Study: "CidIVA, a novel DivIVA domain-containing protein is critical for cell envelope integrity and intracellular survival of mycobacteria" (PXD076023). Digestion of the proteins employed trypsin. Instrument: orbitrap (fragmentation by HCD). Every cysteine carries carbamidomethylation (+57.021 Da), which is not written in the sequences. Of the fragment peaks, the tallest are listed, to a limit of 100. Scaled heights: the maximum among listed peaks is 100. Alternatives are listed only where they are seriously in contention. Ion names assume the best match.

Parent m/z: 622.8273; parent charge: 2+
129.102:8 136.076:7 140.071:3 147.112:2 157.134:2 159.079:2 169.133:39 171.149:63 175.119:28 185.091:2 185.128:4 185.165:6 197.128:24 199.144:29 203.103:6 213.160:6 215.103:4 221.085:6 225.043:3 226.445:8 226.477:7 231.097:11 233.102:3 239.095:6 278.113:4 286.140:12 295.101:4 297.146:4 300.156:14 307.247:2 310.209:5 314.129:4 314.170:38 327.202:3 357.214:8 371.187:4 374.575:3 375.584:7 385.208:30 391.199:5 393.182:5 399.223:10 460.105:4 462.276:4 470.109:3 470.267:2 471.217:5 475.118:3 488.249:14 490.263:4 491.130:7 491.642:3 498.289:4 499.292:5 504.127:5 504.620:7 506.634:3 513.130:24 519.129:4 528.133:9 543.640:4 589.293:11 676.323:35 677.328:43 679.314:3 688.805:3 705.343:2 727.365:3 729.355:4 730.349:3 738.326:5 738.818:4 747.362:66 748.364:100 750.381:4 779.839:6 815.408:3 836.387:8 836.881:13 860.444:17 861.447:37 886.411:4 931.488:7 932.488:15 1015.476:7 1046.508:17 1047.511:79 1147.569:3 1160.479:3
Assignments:
175.119: y1+
488.249: y4+
589.293: y5+
676.323: y6+
747.362: y7+
860.444: y8+
931.488: y9+
1046.508: y10+
199.144: b2+
314.170: b3+
385.208: b4+
498.289: b5+
471.217: y4-NH3+
729.355: y7-H2O+
171.149: a2+
357.214: a4+
286.140: int(VDA)
300.156: int(DAI)
399.223: int(VDAI)
Best match: VVDAIASTPTDR (prob. 0.99)
Mods: none; Calculated mass: 1243.6408 Da; Share of listed intensity explained: 39%; Bonds covered: 8 of 11; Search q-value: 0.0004; Precursor neutral mass: 1243.640 Da; Order taken from the database: P9-D11